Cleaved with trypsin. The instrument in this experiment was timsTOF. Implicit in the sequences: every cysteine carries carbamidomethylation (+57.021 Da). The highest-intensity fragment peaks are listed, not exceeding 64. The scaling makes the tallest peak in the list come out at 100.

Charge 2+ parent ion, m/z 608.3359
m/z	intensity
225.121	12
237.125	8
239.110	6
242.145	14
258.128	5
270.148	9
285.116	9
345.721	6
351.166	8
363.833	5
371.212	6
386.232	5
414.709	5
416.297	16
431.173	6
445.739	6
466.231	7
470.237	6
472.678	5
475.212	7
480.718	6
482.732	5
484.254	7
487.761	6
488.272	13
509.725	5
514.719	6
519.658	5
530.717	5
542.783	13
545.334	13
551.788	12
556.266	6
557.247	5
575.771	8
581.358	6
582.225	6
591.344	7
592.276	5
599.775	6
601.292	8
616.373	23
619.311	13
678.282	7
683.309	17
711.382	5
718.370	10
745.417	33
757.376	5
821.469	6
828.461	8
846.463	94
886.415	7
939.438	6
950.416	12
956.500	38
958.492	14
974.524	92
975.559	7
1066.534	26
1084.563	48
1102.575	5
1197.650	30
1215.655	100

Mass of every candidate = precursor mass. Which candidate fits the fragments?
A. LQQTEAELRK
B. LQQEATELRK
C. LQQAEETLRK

LQQTEAELRK (A).

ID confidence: 0.99
Ions assigned: b_2-17 (225.12) | b_2 (242.15) | y_3 (416.30) | internal TEAE (431.17) | y_8^2+ (487.76) | y_9-18^2+ (542.78) | y_4 (545.33) | y_9^2+ (551.79) | y_5 (616.37) | y_6 (745.42) | y_7-18 (828.46) | y_7 (846.46) | y_8-18 (956.50) | y_8 (974.52) | y_9-18 (1084.56) | y_9 (1102.58) | parent (1215.66)